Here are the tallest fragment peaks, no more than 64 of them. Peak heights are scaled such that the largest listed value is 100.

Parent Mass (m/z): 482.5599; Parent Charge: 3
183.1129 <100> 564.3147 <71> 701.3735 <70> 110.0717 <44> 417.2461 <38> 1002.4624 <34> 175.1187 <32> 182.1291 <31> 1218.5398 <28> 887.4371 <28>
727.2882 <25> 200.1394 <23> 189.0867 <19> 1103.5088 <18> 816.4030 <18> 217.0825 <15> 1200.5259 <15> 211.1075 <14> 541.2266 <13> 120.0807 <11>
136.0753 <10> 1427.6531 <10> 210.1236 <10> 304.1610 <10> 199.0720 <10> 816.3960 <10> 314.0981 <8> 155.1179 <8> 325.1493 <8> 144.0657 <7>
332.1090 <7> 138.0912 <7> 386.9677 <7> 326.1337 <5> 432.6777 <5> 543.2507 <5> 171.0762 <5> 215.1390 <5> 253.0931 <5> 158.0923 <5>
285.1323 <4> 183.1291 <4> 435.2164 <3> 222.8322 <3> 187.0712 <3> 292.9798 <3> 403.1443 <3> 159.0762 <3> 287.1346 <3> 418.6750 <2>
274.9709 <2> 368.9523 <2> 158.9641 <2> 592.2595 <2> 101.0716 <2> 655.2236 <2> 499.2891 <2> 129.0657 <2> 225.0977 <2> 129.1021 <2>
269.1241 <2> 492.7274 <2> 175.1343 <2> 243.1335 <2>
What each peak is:
175.12 → y1
304.16 → y2
417.25 → y3
564.31 → y4
701.37 → y5
816.40 → y6
887.44 → y7
1002.46 → y8
1103.51 → y9
1218.54 → y10
158.09 → y1-NH3
287.13 → y2-NH3
435.22 → y7-H2O++
492.73 → y8-H2O++
543.25 → y9-H2O++
1200.53 → y10-H2O
210.12 → b2-H2O
211.11 → b2-NH3
325.15 → b3-H2O
326.13 → b3-NH3
541.23 → b5-H2O
727.29 → b7-H2O
432.68 → b8-H2O++
101.07 → a1
200.14 → a2
159.08 → DA-CO internal
187.07 → DA internal
189.09 → DT-CO internal
199.07 → DT-H2O internal
215.14 → IE-CO internal
217.08 → DT internal
225.10 → DH-CO internal
243.13 → IE internal
253.09 → DH internal
285.13 → HF internal
314.10 → DTD-H2O internal
332.11 → DTD internal
403.14 → DTDA internal
110.07 → Imm-H
120.08 → Imm-F
Best candidate: QVDTDADHFIER (99%)
Theoretical neutral mass: 1444.6583 Da
Error: -0.3 ppm
Explained intensity: 73%
Backbone bonds with an ion: 10 of 11
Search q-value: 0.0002
Stretches of unproven order: Q1-V2

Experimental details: The sample material stems from Verticillium dahliae JR2. Mycelia grown 2 days in simulated xylem medium in light; GFP-trap pull-down; chloroform-methanol extraction; trypsin digestion with RapiGest; StageTip cleanup; LC-MS/MS on Q Exactive HF (HCD); MaxQuant/Perseus label-free analysis. For digestion, trypsin was used. MS/MS acquired on Q Exactive HF. Processing: isotope clusters collapsed and converted to charge 1; other peaks left as measured.